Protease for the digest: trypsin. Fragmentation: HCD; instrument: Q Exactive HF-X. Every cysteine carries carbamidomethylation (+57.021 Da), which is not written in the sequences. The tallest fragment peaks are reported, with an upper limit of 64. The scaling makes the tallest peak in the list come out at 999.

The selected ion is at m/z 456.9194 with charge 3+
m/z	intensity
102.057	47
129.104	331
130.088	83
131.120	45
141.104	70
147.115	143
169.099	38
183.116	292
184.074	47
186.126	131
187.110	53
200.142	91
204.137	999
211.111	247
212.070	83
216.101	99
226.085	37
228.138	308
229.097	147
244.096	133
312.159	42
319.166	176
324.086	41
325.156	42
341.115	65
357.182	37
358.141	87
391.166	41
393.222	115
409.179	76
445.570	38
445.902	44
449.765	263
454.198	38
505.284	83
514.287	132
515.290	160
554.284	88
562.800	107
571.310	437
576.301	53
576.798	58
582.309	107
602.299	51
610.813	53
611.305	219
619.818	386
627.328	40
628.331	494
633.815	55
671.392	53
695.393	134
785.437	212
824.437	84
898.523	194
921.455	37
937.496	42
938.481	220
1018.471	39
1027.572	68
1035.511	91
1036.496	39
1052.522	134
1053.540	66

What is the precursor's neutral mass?
1367.736 Da [(m/z − 1.00728) × 3].

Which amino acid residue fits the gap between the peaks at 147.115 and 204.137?
Observed 57.022, residue mass 57.021, matched to glycine (G).

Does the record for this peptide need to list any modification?
None to report.

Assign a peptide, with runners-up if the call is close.
LNNELNRPVDGK 0.99

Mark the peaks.
immonium E at 102.06, y1-18 at 129.10, y1-17 at 130.09, y1 at 147.12, y2-18 at 186.13, y2-17 at 187.11, a2 at 200.14, y2 at 204.14, b2-17 at 211.11, NE-28 internal at 216.10, NE-18 internal at 226.09, b2 at 228.14, NN internal at 229.10, NE internal at 244.10, PVD internal at 312.16, y3 at 319.17, b3-17 at 325.16, NEL internal at 357.18, NNE internal at 358.14, y7(2+) at 393.22, y8(2+) at 449.77, b4-17 at 454.20, y9-18(2+) at 505.28, y9(2+) at 514.29, y5 at 515.29, y10-17(2+) at 562.80, y10(2+) at 571.31, y11-17(2+) at 619.82, y11(2+) at 628.33, y6 at 671.39, y7 at 785.44, y8 at 898.52, y9 at 1027.57

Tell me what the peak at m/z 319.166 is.
Peak at m/z 319.166, assigned y3: the last 3 residues (DGK), charge 1+.